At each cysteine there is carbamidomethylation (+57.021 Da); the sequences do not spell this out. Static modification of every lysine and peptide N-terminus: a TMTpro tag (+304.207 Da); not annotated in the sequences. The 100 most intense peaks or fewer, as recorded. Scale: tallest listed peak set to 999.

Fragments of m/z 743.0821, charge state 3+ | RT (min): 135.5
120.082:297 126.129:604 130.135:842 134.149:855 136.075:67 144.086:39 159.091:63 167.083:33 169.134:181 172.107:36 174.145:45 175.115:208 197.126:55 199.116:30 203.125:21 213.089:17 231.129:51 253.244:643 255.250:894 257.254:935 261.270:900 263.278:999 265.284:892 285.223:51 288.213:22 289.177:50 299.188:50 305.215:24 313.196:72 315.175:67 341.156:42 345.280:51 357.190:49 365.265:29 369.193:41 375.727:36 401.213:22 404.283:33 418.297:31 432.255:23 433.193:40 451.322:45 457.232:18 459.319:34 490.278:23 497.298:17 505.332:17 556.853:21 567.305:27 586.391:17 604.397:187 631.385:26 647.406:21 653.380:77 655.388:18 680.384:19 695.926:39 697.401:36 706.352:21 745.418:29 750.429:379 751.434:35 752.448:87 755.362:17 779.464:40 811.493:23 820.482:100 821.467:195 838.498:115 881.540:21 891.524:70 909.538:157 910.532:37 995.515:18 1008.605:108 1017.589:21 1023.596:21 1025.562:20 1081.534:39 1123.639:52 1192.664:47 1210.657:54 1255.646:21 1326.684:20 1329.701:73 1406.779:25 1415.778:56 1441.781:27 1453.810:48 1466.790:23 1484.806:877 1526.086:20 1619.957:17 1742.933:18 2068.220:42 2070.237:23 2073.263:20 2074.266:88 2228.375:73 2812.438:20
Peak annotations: y1 +K 451.322; y3 +SD 653.380; y4 +P 750.429; y5 +A 821.467; y7 +PV 1017.589; b1 +L 418.297; b2 +S 505.332; b3 +V 604.397; b5 +FS 838.498; b6 +A 909.538; b7 +V 1008.605; b8 +D 1123.639; b9 +S 1210.657; b11 +PV 1406.779; b3-H2O 586.391; b5-H2O 820.482; b6-H2O 891.524; b9-H2O 1192.664; a6 881.540; immonium F 120.082; whole tag 305.215; reporter ion 126.129; reporter ion 130.135; reporter ion 134.149; y4+i 751.434
Putative IDs:
* LSVFSAVDSPVAPSDK (0.99)
Modified residues: only the fixed ones; Calculated monoisotopic mass: 2226.2393 Da; Precursor error: -6.6 ppm; Matched intensity: 33%; Backbone bonds with an ion: 12 of 15; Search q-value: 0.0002

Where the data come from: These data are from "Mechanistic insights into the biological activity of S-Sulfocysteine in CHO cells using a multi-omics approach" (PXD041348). This sample is of Cricetulus griseus origin. Cell pellets lysed in RIPA, reduced/alkylated, on-bead trypsin digestion (KingFisher), TMTpro 16plex labeling, mixed, high-pH reversed-phase fractionation; nanoLC on Aurora C18 column with timsTOF Pro in DDA-PASEF positive mode. Sample details: run type: fraction series; strain: CHO-K1 GS; material: cells; extract: tryptic peptides, high pH reversed-phase fraction; fraction: fraction 3. The enzyme used for digestion was trypsin. Instrument for these spectra: timsTOF Pro.